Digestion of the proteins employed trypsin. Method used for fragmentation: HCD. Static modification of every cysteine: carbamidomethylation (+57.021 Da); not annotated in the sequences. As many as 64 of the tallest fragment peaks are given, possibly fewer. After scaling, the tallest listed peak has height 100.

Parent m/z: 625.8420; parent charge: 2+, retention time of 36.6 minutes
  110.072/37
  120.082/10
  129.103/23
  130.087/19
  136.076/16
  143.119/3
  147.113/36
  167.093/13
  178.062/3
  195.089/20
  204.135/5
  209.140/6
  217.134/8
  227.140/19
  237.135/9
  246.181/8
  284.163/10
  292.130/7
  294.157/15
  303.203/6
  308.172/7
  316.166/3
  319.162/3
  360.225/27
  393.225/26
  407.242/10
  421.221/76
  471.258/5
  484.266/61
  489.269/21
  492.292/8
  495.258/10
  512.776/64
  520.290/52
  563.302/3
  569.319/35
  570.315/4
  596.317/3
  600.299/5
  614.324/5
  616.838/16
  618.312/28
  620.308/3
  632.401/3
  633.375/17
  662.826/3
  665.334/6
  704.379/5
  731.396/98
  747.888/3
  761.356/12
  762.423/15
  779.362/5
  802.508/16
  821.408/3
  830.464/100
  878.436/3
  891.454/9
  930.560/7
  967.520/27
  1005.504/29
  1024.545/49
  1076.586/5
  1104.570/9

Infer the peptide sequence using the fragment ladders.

A precursor at m/z 625.8420 with charge 2+ means a neutral mass of 1249.669 Da.

Take water plus a proton (19.018) as the start and read the y series from the C-terminus:
y1 147.113: +128.095 = K
y2 246.181: +99.068 = V
y3 303.203: +57.022 = G
y4 360.225: +57.022 = G
y5 489.269: +129.044 = E
y6 618.312: +129.043 = E
y7 731.396: +113.084 = L/I
y8 830.464: +99.068 = V
y9 967.520: +137.056 = H
y10 1024.545: +57.025 = G
What is left from the last y ion to MH+: 226.13 = a gap, left open

The b-ion series, read from the N-terminus, with a start of 1.007 (one proton):
b(n) 227.140: +226.133 = a gap, left open
b(n) 284.163: +57.023 = G
b(n) 421.221: +137.058 = H
b(n) 520.290: +99.069 = V
b(n) 633.375: +113.085 = L/I
b(n) 762.423: +129.048 = E
b(n) 891.454: +129.031 = E
b(n) 1005.504: +114.050 = tentatively N, or G + G
b(n) 1104.570: +99.066 = V
MH+ - H2O - last b ion: 128.10 = K

Putting the steps together: (226.133 Da)GHVLEEGGVK. This is not a full sequence. L stands for leucine or isoleucine, which have the same mass.

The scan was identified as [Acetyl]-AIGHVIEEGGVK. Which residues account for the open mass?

- [Acetyl]-AI: calculated 226.132, observed 226.133
Its calculated mass is 1249.667 Da, and the precursor gives 1249.669.

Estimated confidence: very high
Peaks accounted for: 147.11 y1; 246.18 y2; 303.20 y3; 360.23 y4; 489.27 y5; 618.31 y6; 731.40 y7; 830.46 y8; 967.52 y9; 484.27 y9(2+); 1024.55 y10; 512.78 y10(2+); 569.32 y11(2+); 227.14 b2; 284.16 b3; 421.22 b4; 520.29 b5; 633.38 b6; 762.42 b7; 891.45 b8; 1005.50 b10; 1104.57 b11; 129.10 y1-18; 130.09 y1-17; 471.26 y5-18; 600.30 y6-18; 393.23 a4; 492.29 a5; 616.84 parent-18(2+); 167.09 int GH-28; 195.09 int GH; 209.14 int HV-28; 237.14 int HV; 294.16 int GHV; 308.17 int IGH; 407.24 int IGHV; 110.07 immonium H